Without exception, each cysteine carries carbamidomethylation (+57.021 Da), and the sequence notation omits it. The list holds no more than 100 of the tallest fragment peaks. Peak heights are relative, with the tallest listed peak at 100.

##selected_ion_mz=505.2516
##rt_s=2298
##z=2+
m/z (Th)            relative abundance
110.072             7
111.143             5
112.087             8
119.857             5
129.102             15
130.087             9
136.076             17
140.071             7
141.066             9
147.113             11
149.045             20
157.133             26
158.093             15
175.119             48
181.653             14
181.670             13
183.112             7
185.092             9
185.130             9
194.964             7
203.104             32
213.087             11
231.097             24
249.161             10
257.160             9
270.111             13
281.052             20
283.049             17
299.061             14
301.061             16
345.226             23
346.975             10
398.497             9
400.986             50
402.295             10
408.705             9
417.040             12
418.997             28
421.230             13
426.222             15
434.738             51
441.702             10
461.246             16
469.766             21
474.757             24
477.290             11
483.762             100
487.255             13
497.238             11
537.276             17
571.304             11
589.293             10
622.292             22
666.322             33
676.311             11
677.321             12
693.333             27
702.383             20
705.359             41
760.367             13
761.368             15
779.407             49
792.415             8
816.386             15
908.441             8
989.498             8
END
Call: TEIEQAYR
Conf.: 99%
Lower-ranked matches: none close
Modifications: none; Calculated monoisotopic mass: 1008.4876 Da; Error: +1.0 ppm; Explained intensity: 22%; Backbone bonds with an ion: 5 of 7; Protein: Phytoene synthase (crtB, P9WHP3); Organism: Mycobacterium tuberculosis; Order not fixed by the main ion series: Q5-Y7
Annotation:
175.119  y(1)
537.276  y(4)
666.322  y(5)
779.407  y(6)
908.441  y(7)
231.097  b(2)
158.093  y(1)-NH3
213.087  b(2)-H2O
203.104  a(2)
112.087  imm(R-NH3)
136.076  imm(Y)

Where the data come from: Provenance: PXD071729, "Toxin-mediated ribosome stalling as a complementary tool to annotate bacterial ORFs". organism=Mycobacterium tuberculosis H37Rv. Cultures induced with anhydrotetracycline 36 h, labelled with azidohomoalanine 12 h; newly synthesized proteins captured on alkyne click-chemistry resin, on-column trypsin digestion; label-free LC-MS/MS on Orbitrap Eclipse. The digesting enzyme was trypsin. Run on Orbitrap Eclipse.